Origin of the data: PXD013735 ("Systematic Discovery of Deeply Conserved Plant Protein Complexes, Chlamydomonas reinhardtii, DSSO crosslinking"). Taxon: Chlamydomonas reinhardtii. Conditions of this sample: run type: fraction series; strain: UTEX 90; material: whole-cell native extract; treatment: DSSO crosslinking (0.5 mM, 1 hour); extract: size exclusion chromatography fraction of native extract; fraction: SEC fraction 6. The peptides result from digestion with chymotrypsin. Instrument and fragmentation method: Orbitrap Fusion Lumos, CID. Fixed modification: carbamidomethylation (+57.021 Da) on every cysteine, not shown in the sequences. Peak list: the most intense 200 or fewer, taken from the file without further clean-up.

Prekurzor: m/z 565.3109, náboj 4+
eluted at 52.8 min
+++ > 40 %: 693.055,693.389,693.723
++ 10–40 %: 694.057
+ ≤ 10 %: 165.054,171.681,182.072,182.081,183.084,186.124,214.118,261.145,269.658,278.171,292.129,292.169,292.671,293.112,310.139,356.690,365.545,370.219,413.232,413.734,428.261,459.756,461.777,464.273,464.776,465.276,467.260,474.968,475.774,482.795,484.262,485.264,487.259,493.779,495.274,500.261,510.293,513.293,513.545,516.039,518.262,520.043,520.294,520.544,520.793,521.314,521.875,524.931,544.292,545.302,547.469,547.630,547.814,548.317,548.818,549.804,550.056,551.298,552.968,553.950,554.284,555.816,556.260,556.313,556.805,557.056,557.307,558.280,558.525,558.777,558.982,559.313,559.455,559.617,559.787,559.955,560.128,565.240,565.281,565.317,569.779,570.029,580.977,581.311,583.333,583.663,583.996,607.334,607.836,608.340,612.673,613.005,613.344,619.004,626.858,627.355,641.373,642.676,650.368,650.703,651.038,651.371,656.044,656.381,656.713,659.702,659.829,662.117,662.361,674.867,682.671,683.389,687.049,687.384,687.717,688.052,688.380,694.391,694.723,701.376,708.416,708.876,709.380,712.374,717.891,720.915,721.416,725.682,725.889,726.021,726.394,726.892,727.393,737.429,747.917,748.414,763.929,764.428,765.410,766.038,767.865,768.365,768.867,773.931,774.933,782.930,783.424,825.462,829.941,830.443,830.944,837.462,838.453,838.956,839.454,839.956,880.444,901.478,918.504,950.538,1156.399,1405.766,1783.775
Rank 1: RVNNVEIPNSKRIEVSLQY - very likely, 90%
Modifications: none
Calculated mass: 2257.2179 Da
Error: -1.5 ppm
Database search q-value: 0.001
From protein: Uncharacterized protein (CHLRE_12g493950v5, A8JDP6)
Location: 44-62
Species: Chlamydomonas reinhardtii
Neutral mass: 2257.214 Da
Residues the ladder does not order: V2-N3, P8-V15
Annotated peaks: 693.39 [b18+++ 13C] | 693.06 [b18+++] | 693.72 [b18+++ 13C2] | 694.06 [b18+++ 13C3] | 918.50 [b16++] | 650.70 [b17+++ 13C] | 650.37 [b17+++] | 182.08 [y1+] | 651.04 [b17+++ 13C2] | 838.96 [y14++ 13C] | 838.45 [y14++] | 830.44 [y14-NH3++ 13C] | 484.26 [b4+] | 829.94 [y14-NH3++] | 839.45 [y14++ 13C2] | 292.17 [b5++] | 830.94 [y14-NH3++ 13C2] | 293.11 [y2-NH3+] | 651.37 [b17+++ 13C3] | 186.12 [int. VN-CO] | 712.37 [b6+] | 413.23 [b7++] | 839.96 [y14++ 13C3] | 708.88 [y12-NH3++] | 485.26 [b4+ 13C] | 709.38 [y12-NH3++ 13C] | 214.12 [int. VN] | 292.67 [b5++ 13C] | 413.73 [b7++ 13C] | 613.01 [b16+++ 13C] | 583.66 [b15+++] | 310.14 [y2+] | 183.08 [y1+ 13C] | 773.93 [y13++] | 701.38 [y18+++] | 583.33 [b5+] | 356.69 [b6++] | 613.34 [b16+++ 13C2] | 495.27 [y8-H2O++] | 612.67 [b16+++] | 825.46 [b7+] | 292.13 [y2-H2O+] | 584.00 [b15+++ 13C] | 370.22 [b3+]